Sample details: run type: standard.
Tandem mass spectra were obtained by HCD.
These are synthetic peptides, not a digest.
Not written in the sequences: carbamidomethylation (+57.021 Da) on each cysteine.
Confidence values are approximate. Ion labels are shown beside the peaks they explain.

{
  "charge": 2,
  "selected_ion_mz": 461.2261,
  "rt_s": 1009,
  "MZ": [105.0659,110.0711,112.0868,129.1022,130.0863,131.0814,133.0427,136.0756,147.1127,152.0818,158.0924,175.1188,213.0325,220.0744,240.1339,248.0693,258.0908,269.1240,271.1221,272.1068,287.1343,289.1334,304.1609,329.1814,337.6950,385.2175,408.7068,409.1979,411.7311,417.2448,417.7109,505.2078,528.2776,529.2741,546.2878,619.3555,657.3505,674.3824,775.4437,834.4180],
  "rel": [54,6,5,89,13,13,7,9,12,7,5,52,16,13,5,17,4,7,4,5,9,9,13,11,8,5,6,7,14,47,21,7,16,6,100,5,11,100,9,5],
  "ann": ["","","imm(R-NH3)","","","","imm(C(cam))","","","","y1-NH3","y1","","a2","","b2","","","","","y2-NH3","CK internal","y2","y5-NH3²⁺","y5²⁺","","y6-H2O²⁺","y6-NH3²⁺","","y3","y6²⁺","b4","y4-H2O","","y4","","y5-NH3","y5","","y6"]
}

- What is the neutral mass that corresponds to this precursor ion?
  It is 920.438 Da, since (m/z − 1.00728) × 2 gives that value.

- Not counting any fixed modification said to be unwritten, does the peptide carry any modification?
  The answer is no.

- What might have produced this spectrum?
  SCKEIER, high

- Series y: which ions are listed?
  y1, y2, y3, y4, y5 and y6.

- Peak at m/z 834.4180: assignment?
  The signal at m/z 834.4180 is annotated y6: the last 6 residues (CKEIER), charge 1+.

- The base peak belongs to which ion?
  It is y5 at m/z 674.3824: the last 5 residues (KEIER), charge 1+.